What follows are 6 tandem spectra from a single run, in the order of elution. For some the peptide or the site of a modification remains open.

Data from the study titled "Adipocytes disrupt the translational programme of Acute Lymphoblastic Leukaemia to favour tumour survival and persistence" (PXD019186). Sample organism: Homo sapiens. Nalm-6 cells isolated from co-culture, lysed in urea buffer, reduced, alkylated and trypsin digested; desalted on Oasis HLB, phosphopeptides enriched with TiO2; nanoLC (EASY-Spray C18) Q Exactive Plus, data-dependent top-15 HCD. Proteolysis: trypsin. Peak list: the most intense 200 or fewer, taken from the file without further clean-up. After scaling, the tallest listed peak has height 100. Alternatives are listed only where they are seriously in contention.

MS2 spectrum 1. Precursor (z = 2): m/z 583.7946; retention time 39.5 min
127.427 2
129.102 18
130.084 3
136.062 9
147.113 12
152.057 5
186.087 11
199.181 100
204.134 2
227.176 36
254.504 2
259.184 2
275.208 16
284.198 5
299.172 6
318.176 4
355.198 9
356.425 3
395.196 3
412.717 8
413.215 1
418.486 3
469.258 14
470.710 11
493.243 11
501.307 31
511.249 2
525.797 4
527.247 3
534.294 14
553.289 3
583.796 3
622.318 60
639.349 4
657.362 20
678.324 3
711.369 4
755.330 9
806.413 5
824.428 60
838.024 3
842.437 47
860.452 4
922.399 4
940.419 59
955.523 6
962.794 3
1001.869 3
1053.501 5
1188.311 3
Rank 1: ILGQSS(ph)PEKK
Confidence: more likely than not, 70%
Other contenders: ILGQS(ph)SPEKK - less likely, 30%
Localization is not certain.
Protein's organism: Homo sapiens
Labelled peaks for the leading candidate: 147.113 y1 +K; 275.208 y2 +K; 501.307 y4 +PE; 755.330 y6 +SS(ph); 940.419 y8 +GQ; 470.710 y8++; 1053.501 y9 +L; 527.247 y9++; 227.176 b2 +IL; 284.198 b3 +G; 129.102 y1-H2O; 130.084 y1-NH3; 657.362 y6-H3PO4; 842.437 y8-H3PO4; 922.399 y8-H2O; 955.523 y9-H3PO4; 199.181 a2; 583.796 prec++; 186.087 int(GQ); 299.172 int(LGQ); 355.198 int(PEK)

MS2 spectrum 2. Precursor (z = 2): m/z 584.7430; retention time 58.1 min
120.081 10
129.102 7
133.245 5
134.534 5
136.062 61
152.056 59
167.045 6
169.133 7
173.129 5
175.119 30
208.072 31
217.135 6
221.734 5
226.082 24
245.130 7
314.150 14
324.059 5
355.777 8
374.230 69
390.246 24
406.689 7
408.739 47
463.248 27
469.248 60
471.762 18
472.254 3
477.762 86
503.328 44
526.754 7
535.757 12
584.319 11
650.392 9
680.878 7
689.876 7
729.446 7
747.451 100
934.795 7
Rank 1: S(ph)SS(ph)PFLSKR
Confidence: about even, 60%
Other contenders: SS(ph)S(ph)PFLSKR - about even, 40%
Localization is not certain.
Protein's organism: Homo sapiens
Labelled peaks for the leading candidate: 175.119 y1 +R; 390.246 y3 +SK; 503.328 y4 +L; 650.392 y5 +F; 747.451 y6 +P; 374.230 y6++; 729.446 y6-H2O; 408.739 y7-H3PO4++; 324.059 b3-H3PO4; 535.757 prec-H3PO4++; 217.135 int(PF-CO); 245.130 int(PF); 120.081 imm(F)

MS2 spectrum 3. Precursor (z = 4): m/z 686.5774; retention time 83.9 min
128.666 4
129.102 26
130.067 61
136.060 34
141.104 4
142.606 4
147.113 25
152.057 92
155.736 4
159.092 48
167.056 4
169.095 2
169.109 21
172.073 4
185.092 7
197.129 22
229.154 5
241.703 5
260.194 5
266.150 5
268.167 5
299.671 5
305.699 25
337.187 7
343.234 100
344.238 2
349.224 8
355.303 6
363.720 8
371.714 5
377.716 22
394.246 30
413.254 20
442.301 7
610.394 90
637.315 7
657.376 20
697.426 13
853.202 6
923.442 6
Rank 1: KPPAPPS(ph)PVQSQS(ph)PSTNWSPAVPVK
Confidence: about even, 55%
Other contenders: KPPAPPS(ph)PVQS(ph)QSPSTNWSPAVPVK - less likely, 10%; KPPAPPS(ph)PVQSQSPS(ph)TNWSPAVPVK - less likely, 10%; KPPAPPS(ph)PVQSQSPST(ph)NWSPAVPVK - less likely, 5%; something else - less likely, 20%
Localization is not certain.
Protein's organism: Homo sapiens
Labelled peaks for the leading candidate: 147.113 y1 +K; 343.234 y3 +PV; 442.301 y4 +V; 610.394 y6 +PA; 305.699 y6++; 697.426 y7 +S; 394.246 b4; 129.102 y1-H2O; 229.154 y2-NH3; 657.376 b7-H3PO4; 377.716 b8-H3PO4++; 185.092 int(PS); 197.129 int(PV); 266.150 int(PPA); 268.167 int(PAV); 159.092 imm(W); 344.238 y3 isotope

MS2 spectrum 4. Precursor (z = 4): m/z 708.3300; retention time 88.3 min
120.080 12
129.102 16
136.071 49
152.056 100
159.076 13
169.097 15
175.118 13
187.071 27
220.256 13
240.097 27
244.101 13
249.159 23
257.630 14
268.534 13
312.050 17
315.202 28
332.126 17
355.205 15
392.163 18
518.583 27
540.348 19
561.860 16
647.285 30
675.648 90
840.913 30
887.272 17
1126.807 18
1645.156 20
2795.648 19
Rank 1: SPM(ox)FPALGEASSDDDLFQS(ph)AKPKPAK
Confidence: less likely, 25%
Other contenders: SPM(ox)FPALGEAS(ph)SDDDLFQSAKPKPAK - less likely, 15%; SPM(ox)FPALGEASS(ph)DDDLFQSAKPKPAK - less likely, 15%; something else - about even, 45%
Localization is not certain.
Labelled peaks for the leading candidate: 315.202 y3 +PAK; 540.348 y5 +PK; 332.126 b3 +SPM(ox); 647.285 b6 +FPA; 129.102 y1-H2O; 120.080 imm(F)

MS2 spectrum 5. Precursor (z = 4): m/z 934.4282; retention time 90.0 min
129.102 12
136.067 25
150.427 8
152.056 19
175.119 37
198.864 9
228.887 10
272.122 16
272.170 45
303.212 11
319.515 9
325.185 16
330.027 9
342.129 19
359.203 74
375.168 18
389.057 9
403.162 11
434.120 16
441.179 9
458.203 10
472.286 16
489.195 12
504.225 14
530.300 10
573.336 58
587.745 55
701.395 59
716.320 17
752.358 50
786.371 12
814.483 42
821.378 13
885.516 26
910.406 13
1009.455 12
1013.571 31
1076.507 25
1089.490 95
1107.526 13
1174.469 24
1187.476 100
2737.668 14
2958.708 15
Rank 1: EKEPS(ph)YPMPVQETQAPESPGENSEQALQTLSPR
Confidence: more likely than not, 65%
Other contenders: EKEPSYPMPVQETQAPES(ph)PGENSEQALQTLSPR - less likely, 15%; something else - less likely, 20%
Localization is not certain.
Labelled peaks for the leading candidate: 175.119 y1 +R; 272.170 y2 +P; 359.203 y3 +S; 472.286 y4 +L; 573.336 y5 +T; 701.395 y6 +Q; 814.483 y7 +L; 885.516 y8 +A; 1013.571 y9 +Q; 716.320 b6-H3PO4; 325.185 int(PVQ)

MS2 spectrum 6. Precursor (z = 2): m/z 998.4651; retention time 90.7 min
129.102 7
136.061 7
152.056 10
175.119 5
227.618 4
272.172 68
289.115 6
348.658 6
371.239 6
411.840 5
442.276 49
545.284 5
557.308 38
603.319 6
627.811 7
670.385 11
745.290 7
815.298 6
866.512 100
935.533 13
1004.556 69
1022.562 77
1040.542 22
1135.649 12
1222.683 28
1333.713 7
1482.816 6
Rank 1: AGMSSNQSISS(ph)PVLDAVPR
Confidence: almost certain, 98%
Monoisotopic mass: 1994.9133 Da
Error: +1.2 ppm
Backbone bonds with an ion: 7 of 18
Protein's organism: Homo sapiens
Order not fixed by the main ion series: A1-S11, P12-V13
Labelled peaks: 175.119 y1 +R; 272.172 y2 +P; 371.239 y3 +V; 442.276 y4 +A; 557.308 y5 +D; 670.385 y6 +L; 866.512 y8 +PV; 935.533 y9-H3PO4; 1022.562 y10-H3PO4; 1135.649 y11-H3PO4; 1222.683 y12-H3PO4; 745.290 b8-H2O; 289.115 int(SSN)